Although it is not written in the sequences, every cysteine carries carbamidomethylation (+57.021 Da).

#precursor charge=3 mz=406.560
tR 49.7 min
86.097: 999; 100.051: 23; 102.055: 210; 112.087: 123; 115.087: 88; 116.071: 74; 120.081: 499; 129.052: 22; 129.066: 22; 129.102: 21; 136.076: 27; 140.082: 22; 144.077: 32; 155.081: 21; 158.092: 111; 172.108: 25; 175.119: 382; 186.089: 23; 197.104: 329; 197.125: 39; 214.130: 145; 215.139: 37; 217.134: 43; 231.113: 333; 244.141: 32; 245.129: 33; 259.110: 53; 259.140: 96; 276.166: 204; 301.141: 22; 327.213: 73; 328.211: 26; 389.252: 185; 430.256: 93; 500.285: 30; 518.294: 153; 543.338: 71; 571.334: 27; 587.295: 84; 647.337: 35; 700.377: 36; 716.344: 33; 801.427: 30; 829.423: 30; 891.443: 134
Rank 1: LGRPFEEITR
Confidence: 99%
Modified residues: none
Chemical formula: C54H88N16O16
Monoisotopic mass: 1216.6564 Da
Precursor neutral mass: 1216.658 Da
Residues the ladder does not order: L1-R3, P4-F5
Fragment assignments:
| m/z | ion |
|---|---|
| 86.097 | imm. L/I |
| 102.055 | imm. E |
| 112.087 | imm. R-NH3 |
| 120.081 | imm. F |
| 158.092 | y1-NH3+ |
| 175.119 | y1+ |
| 214.130 | internal GR |
| 215.139 | internal IT |
| 217.134 | internal PF-CO |
| 245.129 | internal PF |
| 259.140 | y2-NH3+ |
| 276.166 | y2+ |
| 327.213 | b3+ |
| 389.252 | y3+ |
| 500.285 | y4-H2O+ |
| 518.294 | y4+ |
| 543.338 | a5+ |
| 571.334 | b5+ |
| 647.337 | y5+ |
| 700.377 | b6+ |
| 801.427 | a7+ |
| 829.423 | b7+ |

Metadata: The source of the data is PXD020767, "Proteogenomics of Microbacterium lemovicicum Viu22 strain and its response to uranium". This sample is of Microbacterium sp. LEw-1055 origin. Protease: trypsin. Instrument = Q Exactive HF.